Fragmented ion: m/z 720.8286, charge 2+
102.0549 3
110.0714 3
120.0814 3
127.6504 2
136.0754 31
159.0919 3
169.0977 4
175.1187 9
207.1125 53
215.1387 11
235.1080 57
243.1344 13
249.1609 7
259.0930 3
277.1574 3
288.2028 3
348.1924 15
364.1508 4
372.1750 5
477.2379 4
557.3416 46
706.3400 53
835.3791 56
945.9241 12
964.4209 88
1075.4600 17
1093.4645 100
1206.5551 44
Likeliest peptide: AYLEEEC[+45.9877]PATLR
Probability: 0.99
PTMs: methylthio (MMTS) blocking on C7
Formula: C61H97N15O21S2
Monoisotopic mass: 1439.6425 Da
Explained intensity: 96%
Cleavages seen: 8 of 11
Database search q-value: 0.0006
Protein: Zinc-alpha-2-glycoprotein (AZGP1, P25311)
Protein's organism: Homo sapiens
Order not shown by the fragments: A1-Y2, P8-T10
Ions assigned:
1093.46	y9+
964.42	y8+
235.11	b2+
835.38	y7+
207.11	a2+
706.34	y6+
557.34	y5+
1206.56	y10+
136.08	Imm-Y
1075.46	y9-H2O+
348.19	b3+
243.13	int(LE)
215.14	int(TL)
175.12	y1+
249.16	int(YL-CO)
372.18	int(LEE)
169.10	int(PA)
477.24	b4+
288.20	y2+
259.09	int(EE)
102.05	Imm-E
277.16	int(YL)

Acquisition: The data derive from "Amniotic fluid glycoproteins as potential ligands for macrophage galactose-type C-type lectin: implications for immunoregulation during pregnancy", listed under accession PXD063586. Species of origin: Homo sapiens. The study tests whether human amniotic fluid glycoproteins bind the macrophage galactose-type C-type lectin (MGL, CLEC10A), a possible immunoregulatory route during pregnancy. Amniotic fluid proteins were isolated by MGL pull-down and by the GalNAc-binding lectins WFL and VVL, and identified by LC-MS/MS. MGL-isolated proteins were also separated by gel into fractions. Sample details: material: amniotic fluid. Proteolysis was carried out with trypsin. The peptides were measured on Orbitrap Exploris 480.